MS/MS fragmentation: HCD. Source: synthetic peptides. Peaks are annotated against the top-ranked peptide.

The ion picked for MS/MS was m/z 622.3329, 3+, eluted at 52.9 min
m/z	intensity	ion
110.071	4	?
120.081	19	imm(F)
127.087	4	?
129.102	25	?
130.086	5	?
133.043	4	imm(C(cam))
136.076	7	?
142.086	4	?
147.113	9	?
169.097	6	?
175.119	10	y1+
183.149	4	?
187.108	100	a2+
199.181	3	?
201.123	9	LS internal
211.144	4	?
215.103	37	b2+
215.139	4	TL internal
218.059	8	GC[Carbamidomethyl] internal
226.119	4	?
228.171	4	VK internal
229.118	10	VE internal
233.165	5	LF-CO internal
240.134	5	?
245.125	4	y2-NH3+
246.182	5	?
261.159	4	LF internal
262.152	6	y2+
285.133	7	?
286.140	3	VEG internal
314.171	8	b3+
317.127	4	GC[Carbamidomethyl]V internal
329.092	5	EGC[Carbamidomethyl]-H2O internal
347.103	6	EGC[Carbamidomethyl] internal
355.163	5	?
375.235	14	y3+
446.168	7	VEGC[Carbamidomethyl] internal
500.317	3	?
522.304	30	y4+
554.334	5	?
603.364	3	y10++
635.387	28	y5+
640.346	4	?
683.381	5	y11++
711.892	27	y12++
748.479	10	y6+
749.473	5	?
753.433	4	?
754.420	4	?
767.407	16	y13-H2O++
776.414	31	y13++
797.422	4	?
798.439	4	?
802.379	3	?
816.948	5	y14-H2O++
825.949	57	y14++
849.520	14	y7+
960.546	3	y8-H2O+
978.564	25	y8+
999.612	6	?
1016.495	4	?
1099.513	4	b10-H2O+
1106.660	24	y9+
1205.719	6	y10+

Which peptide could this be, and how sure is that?
DVVEGC[Carbamidomethyl]VKETLLFLSR - very strong, 99%

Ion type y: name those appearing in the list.
y1, y2, y3, y4, y5, y6, y7, y8, y9, y10, y11, y12, y13 and y14.

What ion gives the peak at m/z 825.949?
The peak at m/z 825.949 is the ion y14++, which here means the last 14 residues (VEGCVKETLLFLSR), charge 2+.

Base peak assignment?
The signal at m/z 187.108 corresponds to a2+, namely the first 2 residues (DV), charge 1+, minus CO.

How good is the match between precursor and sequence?
The mass error is +0.2 ppm, as the calculated m/z is 622.3328.